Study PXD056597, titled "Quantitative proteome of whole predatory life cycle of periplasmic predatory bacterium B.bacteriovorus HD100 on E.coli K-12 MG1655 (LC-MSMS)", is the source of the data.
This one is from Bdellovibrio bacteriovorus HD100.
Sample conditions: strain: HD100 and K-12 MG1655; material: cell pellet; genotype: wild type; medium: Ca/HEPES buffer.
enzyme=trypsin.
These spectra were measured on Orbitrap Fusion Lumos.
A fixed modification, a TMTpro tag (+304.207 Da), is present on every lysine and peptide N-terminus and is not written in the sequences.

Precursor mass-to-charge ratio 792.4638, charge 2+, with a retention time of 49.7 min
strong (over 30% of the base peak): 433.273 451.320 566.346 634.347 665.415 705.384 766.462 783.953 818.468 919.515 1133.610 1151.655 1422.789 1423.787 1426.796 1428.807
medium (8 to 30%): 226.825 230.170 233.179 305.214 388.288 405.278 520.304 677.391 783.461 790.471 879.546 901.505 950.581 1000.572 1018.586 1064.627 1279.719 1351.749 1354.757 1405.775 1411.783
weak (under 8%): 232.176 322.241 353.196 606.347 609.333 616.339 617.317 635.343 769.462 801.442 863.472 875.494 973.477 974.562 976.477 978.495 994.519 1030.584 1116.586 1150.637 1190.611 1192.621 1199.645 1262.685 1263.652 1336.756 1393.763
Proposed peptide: QSNALTVDK (99%)
Mods: only the fixed ones
Chemical formula: C56[13C]14H120N14[15N]4O22
Calculated mass: 1582.9176 Da
Intensity explained: 62%
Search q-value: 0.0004
From protein: Uncharacterized protein (Bd2212, Q6ML11)
Position in protein: 426-434
Residues whose order the peaks leave open: none
Peak labels: whole tag at 305.214, a1 at 405.278, b1 at 433.273, y1 at 451.320, b2 at 520.304, y2 at 566.346, a3 at 606.347, b3-H2O at 616.339, b3-NH3 at 617.317, b3 at 634.347, y3 at 665.415, a4 at 677.391, b4 at 705.384, y4 at 766.462, p-H2O++ at 783.461, p-NH3++ at 783.953, a5 at 790.471, b5-NH3 at 801.442, b5 at 818.468, y5 at 879.546, b6-H2O at 901.505, b6 at 919.515, y6 at 950.581, b7-H2O at 1000.572, b7 at 1018.586, y7 at 1064.627, b8-NH3 at 1116.586, b8 at 1133.610, y8 at 1151.655